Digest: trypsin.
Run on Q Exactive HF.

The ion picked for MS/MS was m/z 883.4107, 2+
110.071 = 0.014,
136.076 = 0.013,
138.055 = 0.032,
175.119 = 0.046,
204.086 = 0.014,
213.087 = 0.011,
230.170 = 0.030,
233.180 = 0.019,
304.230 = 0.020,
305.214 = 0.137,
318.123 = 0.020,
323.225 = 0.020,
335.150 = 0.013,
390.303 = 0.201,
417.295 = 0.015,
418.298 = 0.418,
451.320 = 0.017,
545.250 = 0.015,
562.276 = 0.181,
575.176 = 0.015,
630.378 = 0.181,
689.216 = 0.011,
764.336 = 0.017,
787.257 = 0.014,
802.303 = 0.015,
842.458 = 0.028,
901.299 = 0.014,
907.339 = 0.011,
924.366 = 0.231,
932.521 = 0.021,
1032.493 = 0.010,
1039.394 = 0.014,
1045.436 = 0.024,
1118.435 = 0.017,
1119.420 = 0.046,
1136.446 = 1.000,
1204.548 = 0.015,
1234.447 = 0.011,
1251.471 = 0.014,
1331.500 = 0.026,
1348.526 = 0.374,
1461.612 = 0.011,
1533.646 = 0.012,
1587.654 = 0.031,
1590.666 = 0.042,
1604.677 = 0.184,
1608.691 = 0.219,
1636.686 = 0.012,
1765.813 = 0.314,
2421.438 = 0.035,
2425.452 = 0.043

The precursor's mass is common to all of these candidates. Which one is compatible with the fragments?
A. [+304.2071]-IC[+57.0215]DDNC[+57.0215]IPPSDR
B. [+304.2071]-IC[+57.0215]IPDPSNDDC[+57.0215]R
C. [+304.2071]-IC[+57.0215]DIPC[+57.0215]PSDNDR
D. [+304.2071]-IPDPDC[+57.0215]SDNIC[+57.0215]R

[+304.2071]-IPDPDC[+57.0215]SDNIC[+57.0215]R, listed as D.

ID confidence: 99%
Explained peaks:
y(9)	1136.45
b(1)	418.30
y(11)	1348.53
p	1765.81
y(7)	924.37
a(1)	390.30
y(4)	562.28
b(3)	630.38
cleaved tag	305.21
y(1)	175.12
y(9)-NH3	1119.42
b(5)	842.46
y(11)-NH3	1331.50
y(2)-NH3	318.12
y(9)-H2O	1118.44
y(6)	764.34
internal PDC[+57.0215]SD	575.18
y(4)-NH3	545.25
b(8)	1204.55
y(8)	1039.39
y(10)	1251.47
y(2)	335.15
y(7)-NH3	907.34
internal PDC[+57.0215]SDN	689.22
internal PD	213.09
y(10)-NH3	1234.45